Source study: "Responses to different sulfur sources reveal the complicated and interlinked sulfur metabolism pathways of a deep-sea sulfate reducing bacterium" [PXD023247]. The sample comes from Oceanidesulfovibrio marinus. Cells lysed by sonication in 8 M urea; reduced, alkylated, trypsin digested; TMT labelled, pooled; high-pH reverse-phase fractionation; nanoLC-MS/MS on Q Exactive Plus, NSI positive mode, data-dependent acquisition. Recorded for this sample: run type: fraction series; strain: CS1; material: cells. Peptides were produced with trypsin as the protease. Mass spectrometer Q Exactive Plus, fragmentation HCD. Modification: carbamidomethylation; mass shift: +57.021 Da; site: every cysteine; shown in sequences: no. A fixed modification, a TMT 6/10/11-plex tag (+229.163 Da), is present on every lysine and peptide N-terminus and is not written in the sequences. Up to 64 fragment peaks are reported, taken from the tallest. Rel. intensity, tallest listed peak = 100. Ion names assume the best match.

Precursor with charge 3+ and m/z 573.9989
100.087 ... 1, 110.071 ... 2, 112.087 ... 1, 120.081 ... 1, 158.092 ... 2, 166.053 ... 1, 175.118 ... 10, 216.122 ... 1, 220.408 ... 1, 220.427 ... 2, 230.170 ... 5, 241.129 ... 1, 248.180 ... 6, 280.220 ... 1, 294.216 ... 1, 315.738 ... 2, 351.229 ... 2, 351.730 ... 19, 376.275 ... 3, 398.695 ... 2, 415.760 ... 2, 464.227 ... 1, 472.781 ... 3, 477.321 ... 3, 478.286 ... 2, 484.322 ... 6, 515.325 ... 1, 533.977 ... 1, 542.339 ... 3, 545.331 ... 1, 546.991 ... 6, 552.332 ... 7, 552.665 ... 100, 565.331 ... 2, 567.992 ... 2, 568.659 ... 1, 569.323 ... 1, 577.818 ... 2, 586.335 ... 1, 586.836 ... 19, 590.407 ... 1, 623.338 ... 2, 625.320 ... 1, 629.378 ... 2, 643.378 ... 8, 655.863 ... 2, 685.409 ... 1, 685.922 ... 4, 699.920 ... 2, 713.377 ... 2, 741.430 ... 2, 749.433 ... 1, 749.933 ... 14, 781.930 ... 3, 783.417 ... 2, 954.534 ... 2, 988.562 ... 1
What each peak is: 175.12 is y1; 294.22 is b1^2; 351.73 is b2^2; 415.76 is b3^2; 472.78 is b4^2; 586.84 is b6^2; 643.38 is b7^2; 699.92 is b8^2; 158.09 is y1-17; 484.32 is y4-64; 954.53 is y8-64; 552.67 is parent-64^3; 567.99 is parent-18^3; 112.09 is imm(R-17); 230.17 is intact tag
Sequences that fit:
1) KDQNLDIIM[+15.9949]R | 99%
Molecular formula: C68[13C]8H132N18[15N]2O22S | Share of listed intensity explained: 64% | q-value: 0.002 | Measured neutral mass: 1718.975 Da